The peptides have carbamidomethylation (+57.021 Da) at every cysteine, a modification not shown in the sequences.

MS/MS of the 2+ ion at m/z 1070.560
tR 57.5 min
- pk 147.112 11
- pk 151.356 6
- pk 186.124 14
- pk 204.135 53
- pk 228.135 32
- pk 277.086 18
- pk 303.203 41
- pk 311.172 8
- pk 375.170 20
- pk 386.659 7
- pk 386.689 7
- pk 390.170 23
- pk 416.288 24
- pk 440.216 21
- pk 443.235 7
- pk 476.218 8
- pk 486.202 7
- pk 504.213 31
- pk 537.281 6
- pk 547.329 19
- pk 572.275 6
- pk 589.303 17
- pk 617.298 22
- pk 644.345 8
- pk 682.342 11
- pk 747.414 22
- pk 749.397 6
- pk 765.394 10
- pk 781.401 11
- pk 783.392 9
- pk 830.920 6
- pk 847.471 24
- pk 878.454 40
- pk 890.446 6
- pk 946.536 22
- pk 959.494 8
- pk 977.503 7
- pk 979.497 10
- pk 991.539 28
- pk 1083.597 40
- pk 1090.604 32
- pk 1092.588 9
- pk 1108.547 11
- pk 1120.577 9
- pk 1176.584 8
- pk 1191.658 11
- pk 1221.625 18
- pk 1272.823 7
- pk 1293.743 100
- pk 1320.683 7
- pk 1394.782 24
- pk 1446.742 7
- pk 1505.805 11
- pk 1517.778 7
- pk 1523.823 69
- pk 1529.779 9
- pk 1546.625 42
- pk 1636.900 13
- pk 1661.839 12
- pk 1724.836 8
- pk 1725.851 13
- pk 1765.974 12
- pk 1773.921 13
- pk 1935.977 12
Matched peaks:
| m/z | ion |
|---|---|
| 147.112 | y1 |
| 204.135 | y2 |
| 303.203 | y3 |
| 416.288 | y4 |
| 547.329 | y5 |
| 847.471 | y8 |
| 946.536 | y9 |
| 1083.597 | y10 |
| 1293.743 | y12 |
| 1394.782 | y13 |
| 1523.823 | y14 |
| 1636.900 | y15 |
| 228.135 | b3 |
| 375.170 | b4 |
| 504.213 | b5 |
| 617.298 | b6 |
| 1724.836 | b16 |
| 186.124 | y2-H2O |
| 1505.805 | y14-H2O |
| 311.172 | b4-CH4SO |
| 440.216 | b5-CH4SO |
| 486.202 | b5-H2O |
| 682.342 | b7-CH4SO |
| 783.392 | b8-CH4SO |
| 1176.584 | b11-H2O |
| 1773.921 | b17-CH4SO |
| 476.218 | a5 |
| 589.303 | a6 |
| 277.086 | M(ox)E internal |
| 390.170 | IM(ox)E internal |
| 1725.851 | b16 isotope |
Top hit: GGIM(ox)EIETPIHVSNVMIVGK
Confidence: 99%
Also possible: none found
Modified residues: oxidation on M4
Matched intensity: 64%
Bond coverage: 14 of 19
Source protein: Large ribosomal subunit protein uL24 (rplX, A0A0B7H208)

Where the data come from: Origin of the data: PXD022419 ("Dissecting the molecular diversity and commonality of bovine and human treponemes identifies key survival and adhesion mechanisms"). Recorded for this sample: organism: Treponema phagedenis; material: cell pellet. The proteins were cleaved with trypsin. Spectra were acquired on Q Exactive.